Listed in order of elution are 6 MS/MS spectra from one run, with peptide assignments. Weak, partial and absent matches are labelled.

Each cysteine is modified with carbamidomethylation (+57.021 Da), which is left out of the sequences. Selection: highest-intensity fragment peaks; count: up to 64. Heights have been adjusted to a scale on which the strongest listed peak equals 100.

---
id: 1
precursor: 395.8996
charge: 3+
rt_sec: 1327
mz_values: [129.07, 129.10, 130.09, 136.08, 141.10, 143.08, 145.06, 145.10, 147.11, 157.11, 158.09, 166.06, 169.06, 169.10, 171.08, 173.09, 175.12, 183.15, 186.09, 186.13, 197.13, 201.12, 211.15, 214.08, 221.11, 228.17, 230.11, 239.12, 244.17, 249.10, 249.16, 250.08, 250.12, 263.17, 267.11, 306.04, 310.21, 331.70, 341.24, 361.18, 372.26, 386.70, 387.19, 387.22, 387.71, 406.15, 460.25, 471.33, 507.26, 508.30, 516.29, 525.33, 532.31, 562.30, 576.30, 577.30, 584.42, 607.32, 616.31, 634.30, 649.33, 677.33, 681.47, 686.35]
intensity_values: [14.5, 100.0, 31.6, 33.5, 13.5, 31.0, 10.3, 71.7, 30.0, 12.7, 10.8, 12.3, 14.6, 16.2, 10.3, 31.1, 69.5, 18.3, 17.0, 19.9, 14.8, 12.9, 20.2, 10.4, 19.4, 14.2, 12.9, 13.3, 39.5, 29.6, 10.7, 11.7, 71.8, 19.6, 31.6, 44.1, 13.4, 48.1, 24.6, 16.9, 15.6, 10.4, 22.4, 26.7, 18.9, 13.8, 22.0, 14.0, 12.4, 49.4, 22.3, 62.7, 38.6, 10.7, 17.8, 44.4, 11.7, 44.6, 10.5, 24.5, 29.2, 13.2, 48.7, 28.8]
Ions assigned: 129.10 y(1)-H2O | 130.09 y(1)-NH3 | 145.10 a(2) | 147.11 y(1) | 173.09 b(2) | 230.11 b(3) | 244.17 y(2) | 341.24 y(6)++ | 372.26 y(3) | 471.33 y(4) | 584.42 y(5) | 681.47 y(6)
Top candidate: TAGSSTPIVKPK
Confidence: 99%
Mods: none | Chemical formula: C52H92N14O17 | Matched intensity: 26% | Cleavages seen: 8 of 11 | Order taken from the database: T1-A2, S4-T6

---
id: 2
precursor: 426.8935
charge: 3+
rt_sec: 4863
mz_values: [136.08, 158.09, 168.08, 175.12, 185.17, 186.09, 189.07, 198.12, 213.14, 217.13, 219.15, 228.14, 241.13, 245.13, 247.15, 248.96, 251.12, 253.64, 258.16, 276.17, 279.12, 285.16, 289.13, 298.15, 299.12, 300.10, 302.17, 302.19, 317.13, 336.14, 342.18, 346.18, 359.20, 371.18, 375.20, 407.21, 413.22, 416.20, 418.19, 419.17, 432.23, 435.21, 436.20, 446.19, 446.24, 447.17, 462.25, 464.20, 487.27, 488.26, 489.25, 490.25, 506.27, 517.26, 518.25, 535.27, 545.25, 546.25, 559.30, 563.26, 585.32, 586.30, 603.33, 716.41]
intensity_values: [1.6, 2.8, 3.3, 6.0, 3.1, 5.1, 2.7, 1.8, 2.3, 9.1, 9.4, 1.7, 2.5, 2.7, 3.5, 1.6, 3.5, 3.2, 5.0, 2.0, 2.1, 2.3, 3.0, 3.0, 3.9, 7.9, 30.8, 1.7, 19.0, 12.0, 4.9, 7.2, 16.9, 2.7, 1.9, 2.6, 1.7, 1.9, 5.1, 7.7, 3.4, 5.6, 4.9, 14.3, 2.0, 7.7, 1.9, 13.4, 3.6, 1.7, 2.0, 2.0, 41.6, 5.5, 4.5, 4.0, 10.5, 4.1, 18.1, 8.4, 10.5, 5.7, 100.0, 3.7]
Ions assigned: 158.09 a(2) | 168.08 b(2)-H2O | 175.12 y(1) | 186.09 b(2) | 189.07 int(GM) | 219.15 int(FV-CO) | 245.13 y(4)-NH3++ | 247.15 int(FV) | 251.12 int(MF-CO) | 253.64 y(4)++ | 258.16 y(2)-H2O | 276.17 y(2) | 279.12 int(MF) | 289.13 a(3) | 299.12 b(3)-H2O | 300.10 b(3)-NH3 | 302.17 y(5)++ | 317.13 b(3) | 336.14 int(GMF) | 407.21 y(3) | 435.21 int(GMFV) | 436.20 a(4) | 446.19 b(4)-H2O | 447.17 b(4)-NH3 | 464.20 b(4) | 488.26 y(4)-H2O | 489.25 y(4)-NH3 | 506.27 y(4) | 535.27 a(5) | 545.25 b(5)-H2O | 546.25 b(5)-NH3 | 563.26 b(5) | 585.32 y(5)-H2O | 586.30 y(5)-NH3 | 603.33 y(5) | 716.41 y(6)
Top candidate: QGMFVLPVMTR
Confidence: 75%

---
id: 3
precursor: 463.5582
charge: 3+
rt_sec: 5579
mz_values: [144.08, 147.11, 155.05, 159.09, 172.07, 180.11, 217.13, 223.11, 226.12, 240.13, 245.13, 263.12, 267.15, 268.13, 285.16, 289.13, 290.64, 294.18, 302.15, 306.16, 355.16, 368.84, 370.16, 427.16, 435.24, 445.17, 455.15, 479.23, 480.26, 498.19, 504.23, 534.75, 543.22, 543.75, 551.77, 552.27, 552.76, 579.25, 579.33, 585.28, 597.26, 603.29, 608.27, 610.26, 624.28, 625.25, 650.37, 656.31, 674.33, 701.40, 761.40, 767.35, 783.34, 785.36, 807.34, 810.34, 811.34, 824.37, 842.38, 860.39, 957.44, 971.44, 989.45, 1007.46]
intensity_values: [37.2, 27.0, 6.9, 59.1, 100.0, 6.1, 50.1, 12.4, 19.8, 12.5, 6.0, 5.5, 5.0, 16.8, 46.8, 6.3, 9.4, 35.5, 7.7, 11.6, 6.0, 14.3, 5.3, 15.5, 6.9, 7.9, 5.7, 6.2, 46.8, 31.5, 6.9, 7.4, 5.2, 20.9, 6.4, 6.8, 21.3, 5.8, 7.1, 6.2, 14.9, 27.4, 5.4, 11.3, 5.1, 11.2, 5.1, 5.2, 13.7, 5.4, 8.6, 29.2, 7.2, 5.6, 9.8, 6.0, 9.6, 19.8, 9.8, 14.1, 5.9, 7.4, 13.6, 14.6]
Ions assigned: 144.08 a(2) | 147.11 y(1) | 155.05 b(2)-NH3 | 159.09 imm(W) | 172.07 b(2) | 217.13 int(PF-CO) | 245.13 int(PF) | 267.15 b(3)-H2O | 268.13 b(3)-NH3 | 285.16 b(3) | 294.18 y(2) | 302.15 int(PFG) | 368.84 y(9)+++ | 455.15 int(PFGE[Cation:Al]) | 480.26 y(3) | 504.23 y(8)++ | 543.75 y(9)-H2O++ | 552.76 y(9)++ | 579.33 y(4) | 625.25 int(PFGE[Cation:Al]AV) | 650.37 y(5) | 785.36 y(6)-H2O | 810.34 b(8) | 842.38 y(7)-H2O | 860.39 y(7) | 989.45 y(8)-H2O | 1007.46 y(8)
Top candidate: NGIPFGEAVWFK + an aluminium ion in place of three protons (+23.958 Da) (site open)
Confidence: 90%

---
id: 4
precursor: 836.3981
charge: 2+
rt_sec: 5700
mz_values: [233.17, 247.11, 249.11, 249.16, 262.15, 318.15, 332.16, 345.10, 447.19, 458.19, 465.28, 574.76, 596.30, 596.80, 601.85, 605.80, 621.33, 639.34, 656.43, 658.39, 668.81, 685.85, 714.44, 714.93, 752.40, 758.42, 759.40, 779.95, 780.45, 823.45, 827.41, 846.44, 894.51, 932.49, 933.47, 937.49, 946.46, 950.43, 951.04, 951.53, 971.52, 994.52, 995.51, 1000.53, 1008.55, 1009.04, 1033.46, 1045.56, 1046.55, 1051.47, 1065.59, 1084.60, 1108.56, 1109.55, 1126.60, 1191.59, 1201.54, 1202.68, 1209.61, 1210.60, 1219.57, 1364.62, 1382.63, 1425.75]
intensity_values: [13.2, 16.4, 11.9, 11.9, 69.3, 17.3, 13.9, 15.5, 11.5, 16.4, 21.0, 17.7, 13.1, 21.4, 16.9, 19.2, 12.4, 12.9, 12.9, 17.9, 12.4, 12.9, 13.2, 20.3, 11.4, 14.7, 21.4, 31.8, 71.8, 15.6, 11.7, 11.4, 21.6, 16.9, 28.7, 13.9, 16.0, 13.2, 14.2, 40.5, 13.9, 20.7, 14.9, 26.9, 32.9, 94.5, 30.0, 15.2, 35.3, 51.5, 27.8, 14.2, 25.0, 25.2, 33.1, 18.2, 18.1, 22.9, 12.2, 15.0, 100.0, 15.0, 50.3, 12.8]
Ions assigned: 233.17 a(2) | 332.16 int(PFS) | 621.33 y(6) | 950.43 b(9) | 1033.46 b(10)-H2O | 1051.47 b(10) | 1219.57 b(12) | 1364.62 b(13)-H2O | 1382.63 b(13)
Top candidate: FLGPFSEGDTPAYLTG
Confidence: 75%

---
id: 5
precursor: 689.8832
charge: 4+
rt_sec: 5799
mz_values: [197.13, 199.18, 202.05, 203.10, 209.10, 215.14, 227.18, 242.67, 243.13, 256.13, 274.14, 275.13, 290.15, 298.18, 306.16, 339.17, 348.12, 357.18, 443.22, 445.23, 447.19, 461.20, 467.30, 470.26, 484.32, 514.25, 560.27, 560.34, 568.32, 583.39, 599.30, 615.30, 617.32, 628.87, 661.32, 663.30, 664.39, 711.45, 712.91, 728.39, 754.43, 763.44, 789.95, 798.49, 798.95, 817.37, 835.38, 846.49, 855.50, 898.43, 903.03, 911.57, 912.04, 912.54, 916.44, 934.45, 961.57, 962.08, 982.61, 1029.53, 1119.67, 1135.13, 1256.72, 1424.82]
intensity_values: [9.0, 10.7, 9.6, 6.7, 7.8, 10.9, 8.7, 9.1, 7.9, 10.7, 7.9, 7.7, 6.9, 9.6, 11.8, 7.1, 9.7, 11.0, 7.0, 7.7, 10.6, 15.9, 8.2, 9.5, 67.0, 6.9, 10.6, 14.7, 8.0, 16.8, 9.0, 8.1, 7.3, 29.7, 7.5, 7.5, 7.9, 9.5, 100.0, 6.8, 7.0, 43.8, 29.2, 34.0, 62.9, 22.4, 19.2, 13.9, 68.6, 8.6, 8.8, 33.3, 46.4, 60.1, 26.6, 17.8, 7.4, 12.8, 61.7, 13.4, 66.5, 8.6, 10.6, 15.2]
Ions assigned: 197.13 int(VP) | 199.18 int(LL-CO) | 203.10 int(TT) | 209.10 int(AH) | 215.14 int(TL) | 227.18 int(LL) | 242.67 y(4)++ | 243.13 int(LE) | 256.13 b(3)-H2O | 274.14 b(3) | 275.13 int(HH) | 306.16 int(PAH) | 348.12 int(EW[Dioxidation]) | 357.18 b(4)-H2O | 443.22 int(PAHH) | 445.23 int(TTLE) | 447.19 int(EW[Dioxidation]V) | 461.20 int(LEW[Dioxidation]) | 467.30 y(4)-NH3 | 470.26 b(5)-H2O | 484.32 y(4) | 514.25 int(PAHHA) | 560.27 int(LEW[Dioxidation]V) | 560.34 y(10)++ | 583.39 y(5) | 599.30 b(6)-H2O | 617.32 b(6) | 628.87 y(11)++ | 664.39 y(12)++ | 711.45 y(6) | 712.91 y(13)++ | 754.43 y(14)-H2O++ | 763.44 y(14)++ | 789.95 y(15)-H2O++ | 798.49 y(7) | 798.95 y(15)++ | 817.37 b(7)-H2O | 835.38 b(7) | 846.49 y(16)-H2O++ | 855.50 y(16)++ | 903.03 y(17)-H2O++ | 911.57 y(8) | 912.04 y(17)++ | 912.54 y(17)++ iso1 | 916.44 b(8)-H2O | 934.45 b(8) | 961.57 y(18)++ | 962.08 y(18)++ iso1 | 982.61 y(9) | 1029.53 b(9)-H2O | 1119.67 y(10) | 1135.13 y(20)++ | 1256.72 y(11) | 1424.82 y(13)
Top candidate: TATTLEW[Dioxidation]VLLATPAHHALSQVPVLR
Confidence: 90%
Mods: dioxidation on W7 | Chemical formula: C125H202N34O36 | Matched intensity: 94% | Cleavages seen: 18 of 24 | Order taken from the database: T1-T3, T4-L5, P22-R25

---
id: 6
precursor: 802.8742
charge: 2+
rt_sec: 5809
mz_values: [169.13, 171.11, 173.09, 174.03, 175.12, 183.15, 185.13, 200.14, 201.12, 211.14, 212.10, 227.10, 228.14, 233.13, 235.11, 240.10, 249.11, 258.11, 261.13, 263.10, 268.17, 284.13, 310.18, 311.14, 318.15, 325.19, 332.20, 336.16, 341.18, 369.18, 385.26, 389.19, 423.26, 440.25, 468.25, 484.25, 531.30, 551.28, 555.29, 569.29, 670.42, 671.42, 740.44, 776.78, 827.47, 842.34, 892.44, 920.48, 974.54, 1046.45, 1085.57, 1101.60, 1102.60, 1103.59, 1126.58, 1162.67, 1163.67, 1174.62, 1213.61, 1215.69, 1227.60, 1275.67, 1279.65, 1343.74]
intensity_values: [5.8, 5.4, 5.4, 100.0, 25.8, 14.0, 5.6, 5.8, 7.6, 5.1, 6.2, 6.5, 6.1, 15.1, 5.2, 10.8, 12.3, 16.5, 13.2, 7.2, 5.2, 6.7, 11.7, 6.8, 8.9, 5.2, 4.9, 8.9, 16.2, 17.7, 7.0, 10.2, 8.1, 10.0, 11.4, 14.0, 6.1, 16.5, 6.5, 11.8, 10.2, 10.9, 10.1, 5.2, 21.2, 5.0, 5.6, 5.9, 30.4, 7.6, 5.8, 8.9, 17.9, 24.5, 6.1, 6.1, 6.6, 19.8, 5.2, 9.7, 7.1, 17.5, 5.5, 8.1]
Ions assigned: 175.12 y(1) | 235.11 a(2) | 263.10 b(2) | 531.30 y(4) | 1126.58 y(9) | 1213.61 y(10)
Top candidate: FDESSTYLMGWLR
Confidence: 85%
Mods: none | Chemical formula: C73H105N17O22S | Matched intensity: 8% | Cleavages seen: 5 of 12 | Order taken from the database: F1-D2, S5-M9, G10-L12

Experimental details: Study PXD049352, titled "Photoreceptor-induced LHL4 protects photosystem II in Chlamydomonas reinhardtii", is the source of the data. The sample was obtained from Chlamydomonas reinhardtii. The study examines how the LHC-like protein LHL4, induced by UV-B and blue light photoreceptor signalling in Chlamydomonas reinhardtii, protects photosystem II under light stress. Crosslinking mass spectrometry was applied to LHL4-containing blue native gel bands from thylakoids to map its interaction with monomeric photosystem II core complexes. Mildly lysed cells crosslinked with DMTMM, thylakoids purified and separated by BN-PAGE; LHL4 bands excised, re-crosslinked, in-gel digested; 180 min LC gradient, Orbitrap Exploris 480, stepped HCD, charge 3-8. The protease here was trypsin. Which instrument? Orbitrap Exploris 480.